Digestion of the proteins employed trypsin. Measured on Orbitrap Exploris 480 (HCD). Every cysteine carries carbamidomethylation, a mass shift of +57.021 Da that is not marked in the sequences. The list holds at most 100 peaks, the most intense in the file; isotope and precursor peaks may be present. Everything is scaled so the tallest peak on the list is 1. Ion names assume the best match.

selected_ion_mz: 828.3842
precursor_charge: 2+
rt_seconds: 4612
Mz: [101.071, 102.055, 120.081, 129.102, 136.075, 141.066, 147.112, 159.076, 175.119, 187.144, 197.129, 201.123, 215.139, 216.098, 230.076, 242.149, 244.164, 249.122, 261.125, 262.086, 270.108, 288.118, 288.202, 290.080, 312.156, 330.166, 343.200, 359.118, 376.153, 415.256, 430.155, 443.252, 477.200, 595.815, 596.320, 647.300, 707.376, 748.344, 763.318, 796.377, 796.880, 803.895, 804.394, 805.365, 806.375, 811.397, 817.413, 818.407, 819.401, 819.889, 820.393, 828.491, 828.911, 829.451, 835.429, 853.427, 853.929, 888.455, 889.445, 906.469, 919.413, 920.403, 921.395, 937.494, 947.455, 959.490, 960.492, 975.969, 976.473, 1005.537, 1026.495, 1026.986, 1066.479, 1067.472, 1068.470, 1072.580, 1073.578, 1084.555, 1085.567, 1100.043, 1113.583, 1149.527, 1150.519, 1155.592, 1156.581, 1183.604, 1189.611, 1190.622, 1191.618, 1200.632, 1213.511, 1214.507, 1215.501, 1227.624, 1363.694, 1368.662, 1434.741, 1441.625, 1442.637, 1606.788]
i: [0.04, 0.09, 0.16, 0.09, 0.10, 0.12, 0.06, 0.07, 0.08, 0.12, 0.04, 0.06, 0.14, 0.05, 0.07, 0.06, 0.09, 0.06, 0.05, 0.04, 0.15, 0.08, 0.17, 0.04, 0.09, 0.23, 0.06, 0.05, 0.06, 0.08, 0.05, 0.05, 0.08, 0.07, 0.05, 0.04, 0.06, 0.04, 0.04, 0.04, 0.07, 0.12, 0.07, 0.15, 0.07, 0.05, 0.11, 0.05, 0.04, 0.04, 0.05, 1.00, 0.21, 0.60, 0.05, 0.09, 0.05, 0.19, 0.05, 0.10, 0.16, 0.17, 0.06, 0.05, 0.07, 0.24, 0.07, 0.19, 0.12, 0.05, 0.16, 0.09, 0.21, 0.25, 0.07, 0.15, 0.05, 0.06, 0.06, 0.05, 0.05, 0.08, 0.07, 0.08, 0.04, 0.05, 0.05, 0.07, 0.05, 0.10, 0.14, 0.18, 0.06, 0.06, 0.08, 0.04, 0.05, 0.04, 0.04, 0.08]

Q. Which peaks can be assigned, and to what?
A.
mz,ion
175.119,y1
288.202,y2
647.300,y5
748.344,y6
805.365,y7
919.413,y8
1066.479,y9
1213.511,y10
1441.625,y12
215.139,b2
330.166,b3
443.252,b4
763.318,y13-NH3 2+
197.129,b2-H2O
312.156,b3-H2O
187.144,a2
415.256,a4
796.377,precursor-CH4SO 2+
376.153,internal DIM[Oxidation]
477.200,internal TDIM[Oxidation]
102.055,imm. E
120.081,imm. F
796.880,precursor-CH4SO 2+ M+1
806.375,y7 M+1
1214.507,y10 M+1
1215.501,y10 M+2
1442.637,y12 M+1

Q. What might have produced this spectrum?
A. ITDIM[Oxidation]FNGTDEDLR [firm]
Probably co-isolated: GAITPNSSQTTFSPTGVQTSLQMK [z=3] - y1 147.112, b3 242.149, b4 343.200, y6 707.376, y7 835.429